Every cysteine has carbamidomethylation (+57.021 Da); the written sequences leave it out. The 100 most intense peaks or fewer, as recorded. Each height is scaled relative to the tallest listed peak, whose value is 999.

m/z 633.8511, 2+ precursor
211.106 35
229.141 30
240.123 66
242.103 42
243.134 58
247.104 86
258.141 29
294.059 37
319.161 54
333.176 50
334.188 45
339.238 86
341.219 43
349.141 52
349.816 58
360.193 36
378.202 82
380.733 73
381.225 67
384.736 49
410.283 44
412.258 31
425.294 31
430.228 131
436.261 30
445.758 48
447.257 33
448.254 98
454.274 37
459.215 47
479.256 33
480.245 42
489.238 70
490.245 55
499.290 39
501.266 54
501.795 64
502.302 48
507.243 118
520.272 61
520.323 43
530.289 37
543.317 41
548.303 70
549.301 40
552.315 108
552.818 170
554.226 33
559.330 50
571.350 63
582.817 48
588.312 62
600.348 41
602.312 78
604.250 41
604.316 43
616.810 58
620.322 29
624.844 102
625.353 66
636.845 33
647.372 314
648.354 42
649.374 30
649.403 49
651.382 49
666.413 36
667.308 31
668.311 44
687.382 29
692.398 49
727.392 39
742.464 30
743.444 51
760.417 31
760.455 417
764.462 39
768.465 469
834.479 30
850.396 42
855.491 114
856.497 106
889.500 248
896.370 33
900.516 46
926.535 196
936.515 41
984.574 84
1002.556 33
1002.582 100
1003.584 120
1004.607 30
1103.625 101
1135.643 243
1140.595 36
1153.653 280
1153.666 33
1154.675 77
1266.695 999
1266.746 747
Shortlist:
  YTLEIVTKDGK (very high, 99%)
PTMs: none | Chemical formula: C57H95N13O19 | Precursor mass error: +0.7 ppm | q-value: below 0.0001 | From protein: Hypothetical lipoprotein (Fjoh_1435, A5FK08) | Position in protein: 106-116 | Measured neutral mass: 1265.688 Da | Residues the ladder does not order: D9-K11
Peaks accounted for: 319.161 -> y3, 360.193 -> b3-H2O, 378.202 -> b3, 380.733 -> y7^2+, 430.228 -> y4-NH3, 447.257 -> y4, 489.238 -> b4-H2O, 501.795 -> y9^2+, 507.243 -> b4, 530.289 -> y5-H2O, 543.317 -> y10-H2O^2+, 548.303 -> y5, 549.301 -> y5 M+1, 552.315 -> y10^2+, 602.312 -> b5-H2O, 620.322 -> b5, 624.844 -> p-H2O^2+, 647.372 -> y6, 760.455 -> y7, 889.500 -> y8, 984.574 -> y9-H2O, 1002.582 -> y9, 1003.584 -> y9 M+1, 1103.625 -> y10, 1266.695 -> p
Likely also present: INLASPLKPGEK (2+), giving 333.176 -> y3, 341.219 -> b3, 412.258 -> b4, 499.290 -> b5, 768.465 -> y7, 855.491 -> y8, 926.535 -> y9, 1153.653 -> y11

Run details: The material is from Flavobacterium johnsoniae. The sample: medium: CYE medium. The peptides result from digestion with trypsin. Instrument of acquisition: timsTOF Pro.